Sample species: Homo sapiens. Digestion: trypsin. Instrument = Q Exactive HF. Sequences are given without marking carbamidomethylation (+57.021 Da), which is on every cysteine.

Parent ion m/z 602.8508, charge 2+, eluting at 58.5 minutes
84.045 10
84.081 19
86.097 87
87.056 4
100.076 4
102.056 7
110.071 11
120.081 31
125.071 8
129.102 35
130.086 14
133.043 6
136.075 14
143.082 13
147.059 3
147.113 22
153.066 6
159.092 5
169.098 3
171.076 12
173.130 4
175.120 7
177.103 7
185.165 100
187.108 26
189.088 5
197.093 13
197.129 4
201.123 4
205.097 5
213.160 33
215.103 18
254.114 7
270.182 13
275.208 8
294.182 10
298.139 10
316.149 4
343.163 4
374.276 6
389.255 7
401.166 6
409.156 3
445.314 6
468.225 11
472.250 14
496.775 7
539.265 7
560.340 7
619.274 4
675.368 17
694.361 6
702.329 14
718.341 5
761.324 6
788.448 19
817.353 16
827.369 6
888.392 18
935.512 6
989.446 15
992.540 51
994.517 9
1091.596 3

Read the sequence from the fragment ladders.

Converting the precursor at m/z 602.8508 (2+) to neutral mass gives 1203.687 Da.

The y ions, taken from the C-terminus, build up from water plus a proton (19.018):
y1 147.113: +128.095 = K
y2 275.208: +128.095 = K
y3 374.276: +99.068 = V
y4 445.314: +71.038 = A
y5 560.340: +115.026 = D
y6 675.368: +115.028 = D
y7 788.448: +113.080 = L/I
y8 935.512: +147.064 = F
y9 992.540: +57.028 = G
From the final y ion to the whole peptide (MH+): 212.15 = possibly L/I + V (order not shown)

b series, read from the N-terminus, beginning at a proton (1.007):
b2 213.160: +212.153 = possibly L/I + V (order not shown)
b3 270.182: +57.022 = G

That gives (212.153 Da)GFLDDAVKK; these steps do not settle the rest. Mass does not tell L from I, so L stands for either.

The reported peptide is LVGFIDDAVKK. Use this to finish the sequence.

The gap of 212.153 is LV, calculated 212.152.
Peptide mass: 1203.686 Da (calculated).

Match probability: 99%
Labelled peaks: 84.081 [imm(K-17)], 86.097 [imm(L/I)], 120.081 [imm(F)], 129.102 [y1-18], 130.086 [y1-17], 147.113 [y1], 177.103 [internal GF-28], 185.165 [a2], 205.097 [internal GF], 213.160 [b2], 270.182 [b3], 275.208 [y2], 374.276 [y3], 401.166 [internal DDAV], 445.314 [y4], 496.775 [y9^2+], 560.340 [y5], 675.368 [y6], 788.448 [y7], 935.512 [y8], 992.540 [y9]